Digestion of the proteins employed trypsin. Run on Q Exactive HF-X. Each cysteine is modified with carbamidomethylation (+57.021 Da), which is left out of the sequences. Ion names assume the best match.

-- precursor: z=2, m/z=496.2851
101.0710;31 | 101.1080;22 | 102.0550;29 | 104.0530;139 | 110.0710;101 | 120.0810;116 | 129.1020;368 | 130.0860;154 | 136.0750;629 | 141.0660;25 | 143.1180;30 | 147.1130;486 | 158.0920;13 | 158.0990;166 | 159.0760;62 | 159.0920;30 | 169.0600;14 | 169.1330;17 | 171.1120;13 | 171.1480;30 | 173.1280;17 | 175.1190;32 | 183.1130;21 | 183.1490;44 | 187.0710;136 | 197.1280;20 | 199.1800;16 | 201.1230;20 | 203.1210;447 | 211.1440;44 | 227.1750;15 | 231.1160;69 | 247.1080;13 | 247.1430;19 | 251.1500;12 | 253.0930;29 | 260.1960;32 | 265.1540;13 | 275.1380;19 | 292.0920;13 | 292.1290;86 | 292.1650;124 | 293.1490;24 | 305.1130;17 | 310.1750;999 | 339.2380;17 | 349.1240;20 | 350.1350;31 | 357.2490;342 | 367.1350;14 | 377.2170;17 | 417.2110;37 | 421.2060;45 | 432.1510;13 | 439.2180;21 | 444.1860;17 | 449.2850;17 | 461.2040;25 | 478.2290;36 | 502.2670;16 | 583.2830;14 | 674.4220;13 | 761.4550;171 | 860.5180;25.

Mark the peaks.
147.1130 = y1 +K | 260.1960 = y2 +L | 357.2490 = y3 +P | 674.4220 = y6 +GFI | 761.4550 = y7 +S | 860.5180 = y8 +V | 231.1160 = b2 +MV | 129.1020 = y1-H2O | 130.0860 = y1-NH3 | 339.2380 = y3-H2O | 203.1210 = a2 | 292.1290 = int(SGF) | 101.1080 = immonium K | 104.0530 = immonium M | 120.0810 = immonium F

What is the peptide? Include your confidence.
* MVSGFIPLK (confidence 99%)

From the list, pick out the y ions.
y1, y2, y3, y6, y7 and y8.